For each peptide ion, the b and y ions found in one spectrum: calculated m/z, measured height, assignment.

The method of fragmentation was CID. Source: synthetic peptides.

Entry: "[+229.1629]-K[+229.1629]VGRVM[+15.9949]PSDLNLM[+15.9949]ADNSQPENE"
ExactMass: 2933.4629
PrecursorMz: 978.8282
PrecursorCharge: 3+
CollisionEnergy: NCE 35
peaks:
  488.199: 22.0  # y4+
  573.365: 2.0  # b6++
  722.921: 15.0  # b9++
  779.463: 6.0  # b10++
  817.332: 2.0  # y7+
  836.484: 7.0  # b11++
  893.026: 7.0  # b12++
  932.359: 1.0  # y8+
  966.544: 5.0  # b13++
  1002.063: 5.0  # b14++
  1003.396: 2.0  # y9+
  1059.576: 20.0  # b15++
  1116.598: 7.0  # b16++
  1145.723: 1.0  # b6+
  1150.432: 1.0  # y10+
  1160.114: 13.0  # b17++
  1224.143: 100.0  # b18++
  1337.191: 5.0  # b20++
  1444.835: 2.0  # b9+
  1490.643: 1.0  # y13+

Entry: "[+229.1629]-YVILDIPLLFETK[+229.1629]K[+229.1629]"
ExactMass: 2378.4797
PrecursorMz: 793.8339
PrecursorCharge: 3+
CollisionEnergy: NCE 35
peaks:
  367.270: 2.0  # y2++
  376.276: 14.0  # y1+
  393.234: 26.0  # b1+
  417.794: 16.0  # y3++
  482.316: 6.0  # y4++
  492.302: 31.0  # b2+
  555.850: 17.0  # y5++
  605.386: 30.0  # b3+
  612.392: 18.0  # y6++
  668.934: 3.0  # y7++
  717.460: 91.0  # y8++
  718.470: 28.0  # b4+
  733.534: 12.0  # y2+
  774.002: 88.0  # y9++
  831.516: 24.0  # y10++
  833.497: 100.0  # b5+
  834.581: 55.0  # y3+
  888.058: 39.0  # y11++
  944.600: 44.0  # y12++
  946.581: 58.0  # b6+
  963.624: 21.0  # y4+
  994.134: 37.0  # y13++
  1002.613: 17.0  # b13++
  1043.634: 2.0  # b7+
  1110.692: 39.0  # y5+
  1156.718: 8.0  # b8+
  1223.776: 9.0  # y6+
  1269.802: 4.0  # b9+
  1336.860: 3.0  # y7+
  1416.870: 2.0  # b10+
  1433.913: 24.0  # y8+
  1545.913: 3.0  # b11+
  1546.997: 4.0  # y9+
  1662.024: 1.0  # y10+
  1775.108: 1.0  # y11+

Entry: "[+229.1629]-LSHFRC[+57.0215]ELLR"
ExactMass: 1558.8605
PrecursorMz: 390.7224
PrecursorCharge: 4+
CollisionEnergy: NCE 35
peaks:
  175.119: 4.0  # y1+
  284.176: 10.0  # b3++
  288.203: 12.0  # y2+
  290.843: 2.0  # b5+++
  343.254: 9.0  # b1+
  344.187: 6.0  # b6+++
  345.684: 1.0  # y5++
  357.710: 3.0  # b4++
  377.534: 30.0  # y8+++
  401.287: 8.0  # y3+
  406.545: 1.0  # y9+++
  423.734: 15.0  # y6++
  424.896: 9.0  # b8+++
  430.286: 19.0  # b2+
  435.761: 2.0  # b5++
  462.590: 1.0  # b9+++
  497.269: 100.0  # y7++
  515.776: 2.0  # b6++
  530.330: 2.0  # y4+
  565.798: 8.0  # y8++
  567.345: 6.0  # b3+
  580.298: 7.0  # b7++
  609.314: 2.0  # y9++
  636.840: 4.0  # b8++
  690.360: 2.0  # y5+

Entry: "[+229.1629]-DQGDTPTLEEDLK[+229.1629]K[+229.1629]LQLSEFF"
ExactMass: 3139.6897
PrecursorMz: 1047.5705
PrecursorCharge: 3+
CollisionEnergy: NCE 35
peaks:
  345.197: 8.0  # b1+
  473.256: 2.0  # b2+
  530.277: 3.0  # b3+
  746.352: 10.0  # b5+
  770.372: 2.0  # y6+
  799.490: 4.0  # y9++
  843.405: 1.0  # b6+
  856.032: 31.0  # y10++
  883.456: 1.0  # y7+
  913.545: 7.0  # y11++
  944.452: 100.0  # b7+
  950.999: 13.0  # b13++
  978.066: 14.0  # y12++
  1057.536: 5.0  # b8+
  1099.130: 3.0  # y14++
  1129.628: 8.0  # b14++
  1149.653: 3.0  # y15++
  1186.579: 25.0  # b9+
  1198.180: 7.0  # y16++
  1240.714: 16.0  # y8+
  1248.704: 27.0  # y17++
  1250.199: 4.0  # b16++
  1306.741: 4.0  # b17++
  1315.621: 8.0  # b10+
  1334.728: 7.0  # y19++
  1350.257: 1.0  # b18++
  1398.757: 6.0  # y20++
  1414.778: 2.0  # b19++
  1430.648: 33.0  # b11+
  1543.733: 2.0  # b12+
  1597.972: 3.0  # y9+
  1711.056: 2.0  # y10+
  1826.083: 1.0  # y11+